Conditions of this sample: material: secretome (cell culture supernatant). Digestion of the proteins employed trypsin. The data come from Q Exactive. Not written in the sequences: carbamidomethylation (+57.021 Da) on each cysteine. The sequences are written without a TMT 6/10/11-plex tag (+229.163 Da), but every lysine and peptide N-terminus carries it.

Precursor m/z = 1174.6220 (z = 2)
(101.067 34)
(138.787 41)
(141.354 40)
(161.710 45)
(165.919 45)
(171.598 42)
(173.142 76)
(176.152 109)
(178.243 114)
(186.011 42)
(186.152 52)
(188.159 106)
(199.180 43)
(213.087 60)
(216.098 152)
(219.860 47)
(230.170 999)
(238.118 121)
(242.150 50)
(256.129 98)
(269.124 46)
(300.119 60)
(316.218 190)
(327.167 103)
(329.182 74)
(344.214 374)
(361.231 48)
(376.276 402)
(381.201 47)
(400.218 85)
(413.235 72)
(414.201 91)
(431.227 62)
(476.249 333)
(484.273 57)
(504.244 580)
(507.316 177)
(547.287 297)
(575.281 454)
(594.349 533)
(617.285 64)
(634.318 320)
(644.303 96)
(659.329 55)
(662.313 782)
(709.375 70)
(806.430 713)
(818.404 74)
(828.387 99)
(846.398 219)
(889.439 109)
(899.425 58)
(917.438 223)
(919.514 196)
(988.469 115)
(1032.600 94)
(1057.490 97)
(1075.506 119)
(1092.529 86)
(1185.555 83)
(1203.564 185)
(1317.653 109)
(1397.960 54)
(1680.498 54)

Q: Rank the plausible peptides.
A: {"NCASPSAASQLILPDSMK": "high"}

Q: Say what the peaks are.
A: int(PD) = 213.087 | int(SQ) = 216.098 | tag ion = 230.170 | int(ASP-H2O) = 238.118 | int(QL) = 242.150 | int(ASP) = 256.129 | int(PDS) = 300.119 | a_1+ = 316.218 | int(PSAA) = 327.167 | int(SQL) = 329.182 | b_1+ = 344.214 | y_1+ = 376.276 | int(ASQL) = 400.218 | int(PSAAS) = 414.201 | a_2+ = 476.249 | b_2+ = 504.244 | y_2+ = 507.316 | a_3+ = 547.287 | b_3+ = 575.281 | y_3+ = 594.349 | a_4+ = 634.318 | b_4-H2O+ = 644.303 | b_4+ = 662.313 | y_4+ = 709.375 | y_5+ = 806.430 | a_6+ = 818.404 | b_6-H2O+ = 828.387 | b_6+ = 846.398 | a_7+ = 889.439 | b_7-H2O+ = 899.425 | b_7+ = 917.438 | y_6+ = 919.514 | b_8+ = 988.469 | y_7+ = 1032.600 | b_9-H2O+ = 1057.490 | b_9+ = 1075.506 | b_10-H2O+ = 1185.555 | b_10+ = 1203.564

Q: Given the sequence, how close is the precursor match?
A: With a calculated m/z of 1174.6214, the error comes to +0.6 ppm.

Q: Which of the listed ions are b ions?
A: b1, b2, b3, b4, b6, b7, b8, b9 and b10.